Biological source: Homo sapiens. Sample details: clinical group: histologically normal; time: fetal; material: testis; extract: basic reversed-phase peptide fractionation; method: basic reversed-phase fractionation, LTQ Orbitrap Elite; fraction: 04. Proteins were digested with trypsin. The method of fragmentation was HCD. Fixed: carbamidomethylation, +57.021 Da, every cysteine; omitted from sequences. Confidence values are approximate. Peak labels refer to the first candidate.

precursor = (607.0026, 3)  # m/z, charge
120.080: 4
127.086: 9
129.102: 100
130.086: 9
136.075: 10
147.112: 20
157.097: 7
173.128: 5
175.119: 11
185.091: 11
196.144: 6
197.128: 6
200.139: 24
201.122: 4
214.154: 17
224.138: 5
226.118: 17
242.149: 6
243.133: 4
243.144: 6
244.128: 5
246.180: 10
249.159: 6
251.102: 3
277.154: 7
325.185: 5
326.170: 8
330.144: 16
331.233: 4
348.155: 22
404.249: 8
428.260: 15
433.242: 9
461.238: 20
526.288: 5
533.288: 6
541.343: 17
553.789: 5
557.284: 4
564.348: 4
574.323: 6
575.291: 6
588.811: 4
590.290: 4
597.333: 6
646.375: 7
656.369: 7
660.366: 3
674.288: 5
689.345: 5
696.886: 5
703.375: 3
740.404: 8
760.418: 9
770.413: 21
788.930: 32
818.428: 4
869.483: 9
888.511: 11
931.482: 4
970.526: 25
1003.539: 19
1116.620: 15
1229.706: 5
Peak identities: 147.112 [y1+]; 246.180 [y2+]; 404.249 [y4+]; 533.288 [y5+]; 646.375 [y6+]; 760.418 [y7+]; 888.511 [y8+]; 1003.539 [y9+]; 1116.620 [y10+]; 1229.706 [y11+]; 696.886 [y12++]; 740.404 [y13++]; 788.930 [y14++]; 526.288 [y14+++]; 243.144 [b2+]; 590.290 [b5+]; 703.375 [b6+]; 931.482 [b8+]; 129.102 [y1-H2O+]; 130.086 [y1-NH3+]; 226.118 [b2-NH3+]; 330.144 [int PSY-H2O]; 348.155 [int PSY]; 461.238 [int PSYL]; 574.323 [int PSYLI]; 689.345 [int PSYLID]; 136.075 [Y immonium]
Suggested sequence: (carb)-AKPSYLIDKNLESAVK
Conf.: 99%
Calculated mass: 1817.9887 Da; Explained intensity: 56%; Species: Homo sapiens; Observed mass: 1817.986 Da; Stretches of unproven order: A1-K2, S13-A14